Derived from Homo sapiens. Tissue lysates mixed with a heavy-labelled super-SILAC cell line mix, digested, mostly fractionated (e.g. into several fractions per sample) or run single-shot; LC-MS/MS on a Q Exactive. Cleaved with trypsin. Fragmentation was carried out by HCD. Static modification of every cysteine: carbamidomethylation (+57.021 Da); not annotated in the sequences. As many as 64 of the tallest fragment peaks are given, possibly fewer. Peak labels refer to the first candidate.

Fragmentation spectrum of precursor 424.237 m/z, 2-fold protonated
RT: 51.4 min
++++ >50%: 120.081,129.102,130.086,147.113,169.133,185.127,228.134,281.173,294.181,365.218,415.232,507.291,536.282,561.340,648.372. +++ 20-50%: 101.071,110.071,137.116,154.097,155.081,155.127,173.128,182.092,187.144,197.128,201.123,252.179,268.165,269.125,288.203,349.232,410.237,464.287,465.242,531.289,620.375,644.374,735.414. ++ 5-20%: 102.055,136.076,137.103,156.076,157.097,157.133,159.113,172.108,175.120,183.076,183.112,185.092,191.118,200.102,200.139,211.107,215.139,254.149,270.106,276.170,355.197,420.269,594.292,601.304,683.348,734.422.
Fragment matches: 120.081 is immonium F, 147.113 is y1, 365.218 is y3, 415.232 is precursor-H2O^2+, 281.173 is y5^2+, 294.181 is y2, 129.102 is y1-H2O, 130.086 is y1-NH3, 169.133 is int. PV-CO, 561.340 is y5, 648.372 is y6, 536.282 is b6-H2O, 464.287 is y4, 269.125 is b3-H2O, 197.128 is int. PV, 182.092 is b2-H2O, 465.242 is b5-H2O, 268.165 is int. PVA, 101.071 is a1, 183.076 is b2-NH3, 172.108 is a2, 355.197 is int. ASPV, 157.097 is int. SP-CO, 185.092 is int. SP, 200.102 is b2, 276.170 is y2-H2O, 683.348 is b7-H2O, 270.106 is b3-NH3
Putative peptide: QASPVAFK - 99%
Mods: none
Chemical formula: C39H62N10O11
Monoisotopic mass: 846.4600 Da
Share of listed intensity explained: 54%
Protein match: Neuropeptide Y receptor type 1 (NPY1R, P25929)
Order not fixed by the main ion series: Q1-A2